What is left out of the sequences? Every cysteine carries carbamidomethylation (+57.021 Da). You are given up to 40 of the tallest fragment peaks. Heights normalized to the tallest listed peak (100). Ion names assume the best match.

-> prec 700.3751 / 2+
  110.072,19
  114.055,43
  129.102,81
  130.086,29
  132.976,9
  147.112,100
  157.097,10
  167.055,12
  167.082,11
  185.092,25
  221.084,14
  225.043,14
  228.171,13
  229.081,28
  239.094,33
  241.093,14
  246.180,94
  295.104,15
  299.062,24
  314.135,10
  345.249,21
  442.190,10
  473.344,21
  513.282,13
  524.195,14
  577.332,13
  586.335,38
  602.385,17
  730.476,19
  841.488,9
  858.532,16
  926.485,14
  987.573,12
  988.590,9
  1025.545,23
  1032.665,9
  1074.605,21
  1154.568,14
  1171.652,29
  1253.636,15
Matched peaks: 114.055 is b1; 129.102 is y1-18; 130.086 is y1-17; 147.112 is y1; 157.097 is int. PS-28; 167.082 is int. PS-18; 185.092 is int. PS; 228.171 is y2-18; 229.081 is b2; 246.180 is y2; 314.135 is int. PSE; 345.249 is y3; 442.190 is int. PSEQ; 473.344 is y4; 524.195 is b5-18; 577.332 is y10-18^2; 586.335 is y10^2; 602.385 is y5; 730.476 is y6; 858.532 is y7; 987.573 is y8; 1074.605 is y9; 1154.568 is b10; 1171.652 is y10; 1253.636 is b11
ID: [+42.0106]-ADPSEQKEKVVK
Chance of being right: 0.99
Calculated monoisotopic mass: 1398.7355 Da; Error: +0.1 ppm; Intensity explained: 75%; Bonds covered: 11 of 11; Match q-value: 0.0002; Neutral mass: 1398.736 Da

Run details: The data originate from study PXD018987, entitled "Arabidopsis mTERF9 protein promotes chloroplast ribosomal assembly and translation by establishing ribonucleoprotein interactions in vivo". Source organism: Arabidopsis thaliana. Peptides were generated by digestion with trypsin. Instrument of acquisition: Q Exactive.